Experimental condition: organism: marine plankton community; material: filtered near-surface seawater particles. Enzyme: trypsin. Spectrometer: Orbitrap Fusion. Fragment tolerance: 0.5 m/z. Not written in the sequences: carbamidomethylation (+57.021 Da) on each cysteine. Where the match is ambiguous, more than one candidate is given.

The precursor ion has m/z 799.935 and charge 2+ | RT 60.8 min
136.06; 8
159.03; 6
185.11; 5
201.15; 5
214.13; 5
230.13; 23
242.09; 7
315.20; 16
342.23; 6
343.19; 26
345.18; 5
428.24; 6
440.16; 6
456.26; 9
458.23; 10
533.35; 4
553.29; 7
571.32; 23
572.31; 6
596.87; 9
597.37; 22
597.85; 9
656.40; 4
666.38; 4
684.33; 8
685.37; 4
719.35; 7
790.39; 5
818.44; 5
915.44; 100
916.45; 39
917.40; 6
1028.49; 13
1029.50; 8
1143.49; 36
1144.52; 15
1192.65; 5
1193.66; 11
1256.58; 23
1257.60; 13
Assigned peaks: 345.18 is y3 +LGR | 533.35 is y5 +GM | 719.35 is y7 +GQ(deam) | 818.44 is y8 +V | 915.44 is y9 +P | 1028.49 is y10 +I | 1143.49 is y11 +D | 1256.58 is y12 +I | 159.03 is b2 +TG | 230.13 is b3 +A | 343.19 is b4 +I | 456.26 is b5 +I | 571.32 is b6 +D | 684.33 is b7 +I | 214.13 is y2-18 | 553.29 is b6-18 | 666.38 is b7-18 | 315.20 is a4 | 428.24 is a5 | 656.40 is a7 | 458.23 is y4-18 or y9^2 | 916.45 is y9 isotope | 1029.50 is y10 isotope | 1144.52 is y11 isotope | 1257.60 is y12 isotope
Shortlist:
- TGAIIDIPVGQ(deam)GMLGR: 95%
Explained intensity: 79%
Observed mass: 1597.855 Da
Residues whose order the peaks leave open: T1-G2, G10-Q11, G12-M13, L14-R16